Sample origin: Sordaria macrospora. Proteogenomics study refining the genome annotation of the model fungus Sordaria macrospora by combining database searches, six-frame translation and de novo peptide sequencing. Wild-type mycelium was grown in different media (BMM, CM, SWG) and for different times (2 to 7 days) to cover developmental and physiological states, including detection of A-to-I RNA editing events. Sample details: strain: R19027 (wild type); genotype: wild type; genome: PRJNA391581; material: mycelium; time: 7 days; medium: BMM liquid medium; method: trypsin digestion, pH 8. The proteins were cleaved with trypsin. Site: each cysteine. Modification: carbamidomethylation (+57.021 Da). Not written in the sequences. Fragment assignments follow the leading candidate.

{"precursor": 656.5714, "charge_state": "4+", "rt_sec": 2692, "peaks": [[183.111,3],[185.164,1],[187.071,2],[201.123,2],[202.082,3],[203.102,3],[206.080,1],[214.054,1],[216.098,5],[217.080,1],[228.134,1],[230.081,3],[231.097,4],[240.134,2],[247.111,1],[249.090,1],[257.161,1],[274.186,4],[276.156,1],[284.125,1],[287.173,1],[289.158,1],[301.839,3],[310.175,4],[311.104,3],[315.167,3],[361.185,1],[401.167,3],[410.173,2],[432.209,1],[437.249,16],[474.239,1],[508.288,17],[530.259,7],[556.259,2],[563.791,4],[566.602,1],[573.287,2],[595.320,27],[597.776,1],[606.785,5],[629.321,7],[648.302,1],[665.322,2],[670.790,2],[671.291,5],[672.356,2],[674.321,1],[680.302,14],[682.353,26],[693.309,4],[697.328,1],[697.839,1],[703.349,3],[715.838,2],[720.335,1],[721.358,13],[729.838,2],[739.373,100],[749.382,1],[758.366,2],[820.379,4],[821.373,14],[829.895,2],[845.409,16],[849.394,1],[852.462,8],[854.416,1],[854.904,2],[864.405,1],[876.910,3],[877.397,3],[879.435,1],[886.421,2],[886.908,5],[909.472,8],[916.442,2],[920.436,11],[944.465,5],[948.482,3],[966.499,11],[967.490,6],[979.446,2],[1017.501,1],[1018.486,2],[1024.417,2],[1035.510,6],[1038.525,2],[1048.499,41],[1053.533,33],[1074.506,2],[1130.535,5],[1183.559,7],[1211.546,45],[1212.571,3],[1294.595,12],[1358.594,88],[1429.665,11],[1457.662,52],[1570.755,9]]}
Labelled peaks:
y2 +VR 274.186
y3 +Y 437.249
y4 +A 508.288
y5 +S 595.320
y6 +S 682.353
y7 +G 739.373
y8 +L 852.462
y9 +G 909.472
y10 +G 966.499
y11 +S 1053.533
b2 +TM[Oxidation] 249.090
b5 +GHL 556.259
b6 +H 693.309
b7 +Q 821.373
b8 +V 920.436
b9 +Q 1048.499
b10 +Y 1211.546
b11 +M[Oxidation] 1358.594
b12 +V 1457.662
b13 +L 1570.755
b16 2+ +SGG 886.421
y2-NH3 257.161
y5-H2O 2+ 289.158
y6-NH3 665.322
y7-H2O 721.358
y7-H2O 2+ 361.185
y10-H2O 948.482
y11-H2O 1035.510
b10-NH3 2+ 597.776
b11-CH4SO 1294.595
b11-H2O 2+ 670.790
b11-NH3 2+ 671.291
b12-H2O 2+ 720.335
b14-H2O 2+ 820.379
b15-NH3 2+ 849.394
b16-H2O 2+ 877.397
a12 1429.665
internal LS-H2O 183.111
internal LS 201.123
internal SGG 202.082
internal QV 228.134
internal M[Oxidation]V 247.111
internal YM[Oxidation] 311.104
internal LSGG 315.167
internal YM[Oxidation]V 410.173
Sequences that fit:
  TM[Oxidation]GHLHQVQYM[Oxidation]VLSGGLGSSAYVR, probability 90%
PTMs: oxidation on M2 and oxidation on M11
Molecular formula: C113H179N33O35S2
Monoisotopic mass: 2622.2683 Da
Mass error: -4.5 ppm
Bonds covered: 19 of 23
Organism: Sordaria macrospora